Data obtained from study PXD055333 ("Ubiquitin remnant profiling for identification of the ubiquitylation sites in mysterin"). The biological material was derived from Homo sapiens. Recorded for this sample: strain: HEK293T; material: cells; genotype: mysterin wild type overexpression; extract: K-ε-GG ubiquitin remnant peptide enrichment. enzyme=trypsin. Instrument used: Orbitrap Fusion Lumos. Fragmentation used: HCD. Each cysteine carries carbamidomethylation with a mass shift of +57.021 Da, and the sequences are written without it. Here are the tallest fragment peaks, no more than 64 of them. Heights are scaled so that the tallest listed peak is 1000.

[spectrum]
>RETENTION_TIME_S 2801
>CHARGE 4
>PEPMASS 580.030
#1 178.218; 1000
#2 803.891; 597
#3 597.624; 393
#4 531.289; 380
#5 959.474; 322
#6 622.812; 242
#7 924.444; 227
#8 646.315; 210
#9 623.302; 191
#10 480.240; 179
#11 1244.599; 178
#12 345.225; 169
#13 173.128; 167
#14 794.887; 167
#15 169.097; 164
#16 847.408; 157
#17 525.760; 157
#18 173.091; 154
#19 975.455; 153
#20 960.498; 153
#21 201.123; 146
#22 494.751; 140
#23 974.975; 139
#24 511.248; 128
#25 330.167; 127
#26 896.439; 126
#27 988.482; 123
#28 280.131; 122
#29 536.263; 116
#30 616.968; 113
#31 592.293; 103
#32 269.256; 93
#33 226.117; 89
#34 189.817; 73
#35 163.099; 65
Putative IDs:
1. EAPATGPSPQHPQK(gg)MDGELGR (90%)
Monoisotopic mass: 2316.0917 Da
Explained intensity: 51%
Backbone bonds with an ion: 9 of 20
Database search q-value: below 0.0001
Protein: Sharpin (SHARPIN, Q9H0F6)
Species: Homo sapiens
Observed mass: 2316.091 Da
Peak assignments:
169.097: internal-AP
173.091: a2
226.117: internal-PQ
280.131: b3-H2O
345.225: y3
511.248: internal-PATGPS
531.289: y5
536.263: y13^3
597.624: y15^3
622.812: y10^2
646.315: y6
794.887: y13-H2O^2
803.891: y13^2
847.408: y14^2
924.444: y16^2
974.975: y17^2
1244.599: y10